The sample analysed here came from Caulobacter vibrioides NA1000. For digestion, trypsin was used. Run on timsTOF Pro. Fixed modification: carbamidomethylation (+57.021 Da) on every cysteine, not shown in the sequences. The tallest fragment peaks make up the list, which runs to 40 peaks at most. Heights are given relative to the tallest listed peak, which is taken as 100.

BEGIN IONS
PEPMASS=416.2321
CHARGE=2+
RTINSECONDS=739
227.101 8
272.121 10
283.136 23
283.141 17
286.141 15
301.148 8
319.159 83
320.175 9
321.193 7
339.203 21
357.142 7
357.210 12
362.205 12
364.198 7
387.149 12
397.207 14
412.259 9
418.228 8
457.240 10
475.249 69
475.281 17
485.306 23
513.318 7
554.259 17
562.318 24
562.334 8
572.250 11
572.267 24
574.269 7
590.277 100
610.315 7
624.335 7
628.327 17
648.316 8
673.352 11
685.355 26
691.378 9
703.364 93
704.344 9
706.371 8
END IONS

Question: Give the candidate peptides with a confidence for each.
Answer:
* KLDGVN[Deamidated]GK: 95%

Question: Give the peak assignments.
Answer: 272.12 int DGV, 286.14 int LDG, 301.15 y3-H2O, 319.16 y3, 339.20 b3-H2O, 357.21 b3, 387.15 int DGVN[Deamidated], 397.21 b4-NH3, 418.23 y4, 475.25 y5, 572.27 y6-H2O, 590.28 y6, 610.32 b6-H2O, 628.33 b6, 685.36 b7, 703.36 y7

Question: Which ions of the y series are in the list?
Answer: y3, y4, y5, y6 and y7.

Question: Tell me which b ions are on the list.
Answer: b3, b6 and b7.

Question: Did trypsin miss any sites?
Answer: 1, C-terminal to K1.